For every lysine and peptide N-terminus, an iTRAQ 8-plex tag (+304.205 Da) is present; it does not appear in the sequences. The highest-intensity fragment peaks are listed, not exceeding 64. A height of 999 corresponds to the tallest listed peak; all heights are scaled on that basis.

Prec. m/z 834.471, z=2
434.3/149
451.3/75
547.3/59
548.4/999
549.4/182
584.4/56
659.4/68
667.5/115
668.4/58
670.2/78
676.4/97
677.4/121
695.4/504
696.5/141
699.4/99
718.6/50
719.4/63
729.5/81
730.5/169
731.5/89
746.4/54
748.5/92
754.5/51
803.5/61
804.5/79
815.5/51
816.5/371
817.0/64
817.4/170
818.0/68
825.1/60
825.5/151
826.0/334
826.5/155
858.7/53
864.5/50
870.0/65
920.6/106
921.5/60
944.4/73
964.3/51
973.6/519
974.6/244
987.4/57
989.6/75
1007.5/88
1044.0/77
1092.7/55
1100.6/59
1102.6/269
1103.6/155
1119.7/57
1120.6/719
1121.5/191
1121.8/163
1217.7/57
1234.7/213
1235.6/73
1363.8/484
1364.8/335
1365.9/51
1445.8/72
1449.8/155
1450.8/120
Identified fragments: y1 +K 451.3, y2 +P 548.4, y4 +SL 748.5, y6 +PQ 973.6, y8 +NF 1234.7, b1 +E 434.3, b3 +NF 695.4, b5 +PQ 920.6, b6 +S 1007.5, y4-H2O 730.5, y5-H2O 858.7, b3-H2O 677.4, b6-H2O 989.6, b7-H2O 1102.6, a3 667.5, a7 1092.7, y7 or b7 1120.6, precursor-H2O²⁺ 825.5, y2 M+1 549.4, b3 M+1 696.5, b5 M+1 921.5, y6 M+1 974.6, y8 M+1 1235.6
Peptide: ENFPQSLPK
Reliability: 95%
Molecular formula: C62[13C]14H122N18[15N]2O21 | Monoisotopic mass: 1666.9504 Da | Share of listed intensity explained: 53% | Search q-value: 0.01 | Taxon: Mus musculus | Observed mass: 1666.927 Da

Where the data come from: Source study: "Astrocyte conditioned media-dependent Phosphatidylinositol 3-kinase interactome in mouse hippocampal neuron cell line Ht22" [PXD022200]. The origin of the sample is Mus musculus. Conditions of this sample: strain: Ht22; material: cells; extract: PI3K p85 immunoprecipitate; mixed channels: astrocyte conditioned media x3, cell-free media x3, blocking-peptide negative control. The proteins underwent trypsin digestion. For these measurements the instrument was Orbitrap Fusion and fragmentation was done by CID. Fragment masses are of low resolution, good to about 0.5 m/z.